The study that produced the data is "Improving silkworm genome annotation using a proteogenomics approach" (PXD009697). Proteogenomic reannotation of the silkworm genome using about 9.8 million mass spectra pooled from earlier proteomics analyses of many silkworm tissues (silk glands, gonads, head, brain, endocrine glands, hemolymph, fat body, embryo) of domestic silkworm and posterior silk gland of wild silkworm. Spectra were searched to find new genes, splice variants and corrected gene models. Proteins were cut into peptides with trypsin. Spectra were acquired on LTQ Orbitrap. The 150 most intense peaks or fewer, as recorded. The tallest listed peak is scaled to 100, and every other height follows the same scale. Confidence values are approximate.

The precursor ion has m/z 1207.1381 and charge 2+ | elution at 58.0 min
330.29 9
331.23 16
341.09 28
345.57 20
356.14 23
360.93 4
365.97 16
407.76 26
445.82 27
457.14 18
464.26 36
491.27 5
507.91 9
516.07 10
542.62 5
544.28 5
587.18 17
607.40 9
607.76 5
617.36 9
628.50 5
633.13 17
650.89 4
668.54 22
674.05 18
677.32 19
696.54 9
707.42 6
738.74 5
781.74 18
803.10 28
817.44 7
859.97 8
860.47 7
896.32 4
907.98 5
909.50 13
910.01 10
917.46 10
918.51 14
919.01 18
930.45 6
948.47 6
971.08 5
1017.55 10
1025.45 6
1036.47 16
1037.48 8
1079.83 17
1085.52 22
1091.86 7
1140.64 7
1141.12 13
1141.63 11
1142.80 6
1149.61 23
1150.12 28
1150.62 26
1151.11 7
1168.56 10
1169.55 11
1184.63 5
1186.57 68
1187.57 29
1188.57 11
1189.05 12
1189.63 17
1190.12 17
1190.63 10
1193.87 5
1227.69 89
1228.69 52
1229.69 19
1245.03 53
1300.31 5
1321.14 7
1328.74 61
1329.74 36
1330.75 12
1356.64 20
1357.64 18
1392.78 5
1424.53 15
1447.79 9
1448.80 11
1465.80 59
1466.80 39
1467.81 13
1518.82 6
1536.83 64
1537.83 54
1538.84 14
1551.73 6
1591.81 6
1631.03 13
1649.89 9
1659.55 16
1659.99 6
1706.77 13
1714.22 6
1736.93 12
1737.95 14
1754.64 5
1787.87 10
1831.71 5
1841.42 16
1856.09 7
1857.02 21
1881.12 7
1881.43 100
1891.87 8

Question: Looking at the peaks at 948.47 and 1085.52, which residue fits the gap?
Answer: Delta = 137.05; match: histidine (H) (residue mass 137.06).

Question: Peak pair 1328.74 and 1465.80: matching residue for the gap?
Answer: Observed 137.06, residue mass 137.06, matched to histidine (H).

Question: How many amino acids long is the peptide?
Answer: The peptide is 22 residues long.

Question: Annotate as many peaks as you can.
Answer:
617.36 → y5
817.44 → y7
1017.55 → y9
1227.69 → y11
1328.74 → y12
1465.80 → y13
1536.83 → y14
1736.93 → y16
918.51 → y17^2
1149.61 → y21^2
677.32 → b6
948.47 → b9
1085.52 → b10
1186.57 → b11
1447.79 → y13-H2O
1518.82 → y14-H2O
859.97 → y16-H2O^2
909.50 → y17-H2O^2
1141.12 → y21-NH3^2
930.45 → b9-H2O
1168.56 → b11-H2O
860.47 → y16-H2O^2 iso1
910.01 → y17-H2O^2 iso1
919.01 → y17^2 iso1
1150.12 → y21^2 iso1
1150.62 → y21^2 iso2
1187.57 → b11 iso1
1188.57 → b11 iso2
1228.69 → y11 iso1
1229.69 → y11 iso2
1329.74 → y12 iso1
1330.75 → y12 iso2
1448.80 → y13-H2O iso1
1466.80 → y13 iso1
1467.81 → y13 iso2
1537.83 → y14 iso1
1538.84 → y14 iso2

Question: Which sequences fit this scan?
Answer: DFLSDVSIAHTPLSLAQ[Deamidated]LLDTR
Certainty: 0.95

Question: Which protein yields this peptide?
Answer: Transferrin (692564, O97158), residues 611 to 632.

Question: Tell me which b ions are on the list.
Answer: b6, b9, b10 and b11.

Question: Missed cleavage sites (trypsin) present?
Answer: No.